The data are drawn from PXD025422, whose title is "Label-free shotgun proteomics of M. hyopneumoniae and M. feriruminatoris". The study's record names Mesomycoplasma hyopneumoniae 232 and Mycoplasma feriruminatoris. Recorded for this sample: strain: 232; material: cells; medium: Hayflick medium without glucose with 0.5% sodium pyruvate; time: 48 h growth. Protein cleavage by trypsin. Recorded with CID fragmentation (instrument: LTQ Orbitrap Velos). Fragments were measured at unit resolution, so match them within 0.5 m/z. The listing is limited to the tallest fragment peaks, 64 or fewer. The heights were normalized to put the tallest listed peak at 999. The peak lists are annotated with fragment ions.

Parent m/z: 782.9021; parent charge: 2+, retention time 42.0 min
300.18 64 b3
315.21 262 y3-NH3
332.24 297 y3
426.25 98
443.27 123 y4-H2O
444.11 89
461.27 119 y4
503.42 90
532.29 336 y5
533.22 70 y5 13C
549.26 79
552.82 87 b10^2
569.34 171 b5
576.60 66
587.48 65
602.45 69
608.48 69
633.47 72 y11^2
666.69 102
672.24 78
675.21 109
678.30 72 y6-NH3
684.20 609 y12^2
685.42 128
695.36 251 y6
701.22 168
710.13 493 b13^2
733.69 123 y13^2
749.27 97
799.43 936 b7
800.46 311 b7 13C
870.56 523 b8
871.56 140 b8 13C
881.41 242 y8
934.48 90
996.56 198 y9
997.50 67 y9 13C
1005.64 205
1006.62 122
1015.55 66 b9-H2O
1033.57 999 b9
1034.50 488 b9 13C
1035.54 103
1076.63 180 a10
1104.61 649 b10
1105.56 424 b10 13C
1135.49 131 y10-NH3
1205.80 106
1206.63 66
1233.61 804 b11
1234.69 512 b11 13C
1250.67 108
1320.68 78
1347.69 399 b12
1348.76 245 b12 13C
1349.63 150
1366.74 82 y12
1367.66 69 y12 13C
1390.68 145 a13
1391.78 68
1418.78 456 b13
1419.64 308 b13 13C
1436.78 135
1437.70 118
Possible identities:
- VVTIRDDAYAENAK: confident, 99%
Mods: none
Chemical formula: C67H109N19O24
Protein match: P146 adhesin like-protein, p97 paralog (p146, Q5ZZM3)
Position in protein: 1208-1221